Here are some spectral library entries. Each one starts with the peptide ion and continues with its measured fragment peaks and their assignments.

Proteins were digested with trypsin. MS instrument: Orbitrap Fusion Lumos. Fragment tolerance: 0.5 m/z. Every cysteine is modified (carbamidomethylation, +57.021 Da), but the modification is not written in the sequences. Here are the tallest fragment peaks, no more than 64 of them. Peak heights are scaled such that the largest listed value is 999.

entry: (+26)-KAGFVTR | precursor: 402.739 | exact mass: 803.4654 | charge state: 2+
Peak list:
110.3 ... 186
111.3 ... 18
112.3 ... 17
116.4 ... 12
120.3 ... 13
127.3 ... 113 (a1)
129.3 ... 16
138.3 ... 14
144.3 ... 13
153.3 ... 62
155.2 ... 196 (b1)
158.2 ... 43 (y1-NH3)
175.3 ... 152 (y1)
181.3 ... 112
183.4 ... 17
198.3 ... 16
201.4 ... 12
209.3 ... 33 (b2-NH3)
210.3 ... 11
226.3 ... 31 (b2)
259.3 ... 77 (y2-NH3)
266.3 ... 14
276.4 ... 54 (y2)
302.4 ... 10
304.4 ... 13
330.7 ... 12
344.9 ... 10
347.4 ... 14
358.4 ... 27 (y3-NH3)
372.4 ... 44
375.4 ... 48 (y3)
380.4 ... 14
381.4 ... 60
385.4 ... 57
394.4 ... 999
413.3 ... 53 (b4-NH3)
430.3 ... 24 (b4)
484.4 ... 10
501.5 ... 14
512.4 ... 66 (b5-NH3)
522.5 ... 44 (y4)
529.4 ... 24 (b5)
562.4 ... 14
579.4 ... 459 (y5)
580.3 ... 36 (y5 isotope)
606.5 ... 15
613.4 ... 22 (b6-NH3)
632.4 ... 13
633.4 ... 13
650.4 ... 536 (y6)
651.4 ... 36 (y6 isotope)
660.5 ... 33
676.5 ... 83
//
Estimated probability: 90%